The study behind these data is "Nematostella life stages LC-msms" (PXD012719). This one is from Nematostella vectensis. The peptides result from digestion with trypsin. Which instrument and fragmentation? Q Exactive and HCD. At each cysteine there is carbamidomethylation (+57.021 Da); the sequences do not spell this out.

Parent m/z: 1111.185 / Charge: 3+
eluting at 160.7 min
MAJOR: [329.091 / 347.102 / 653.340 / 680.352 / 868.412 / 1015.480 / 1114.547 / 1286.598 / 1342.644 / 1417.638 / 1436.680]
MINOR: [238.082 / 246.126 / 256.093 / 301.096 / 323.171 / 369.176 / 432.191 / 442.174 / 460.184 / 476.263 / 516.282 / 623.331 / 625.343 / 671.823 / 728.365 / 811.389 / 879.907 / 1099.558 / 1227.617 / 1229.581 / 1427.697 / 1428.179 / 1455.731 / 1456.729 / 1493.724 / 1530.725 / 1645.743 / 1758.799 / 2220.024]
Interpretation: EGCLPGTFIHPSYVQDIMGDVFGMGFGPFR - 0.99
Elemental formula: C152H219N37O42S3 | Calculated mass: 3330.5300 Da | Backbone bonds with an ion: 15 of 29 | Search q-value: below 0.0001 | Measured neutral mass: 3330.533 Da | Order taken from the database: E1-C3, P5-H10, P11-Q15, G27-R30
Assignments:
| m/z | ion |
|---|---|
| 476.26 | y4 |
| 623.33 | y5 +F |
| 680.35 | y6 +G |
| 811.39 | y7 +M |
| 868.41 | y8 +G |
| 1015.48 | y9 +F |
| 1114.55 | y10 +V |
| 1229.58 | y11 +D |
| 1286.60 | y12 +G |
| 1417.64 | y13 +M |
| 1530.73 | y14 +I |
| 1645.74 | y15 +D |
| 2220.02 | y20 |
| 1436.68 | y26++ |
| 347.10 | b3 +EGC |
| 460.18 | b4 +L |
| 1428.18 | y26-NH3++ |
| 329.09 | b3-H2O |
| 442.17 | b4-H2O |
| 432.19 | a4 |
| 516.28 | PGTFI internal |
| 653.34 | PGTFIH internal |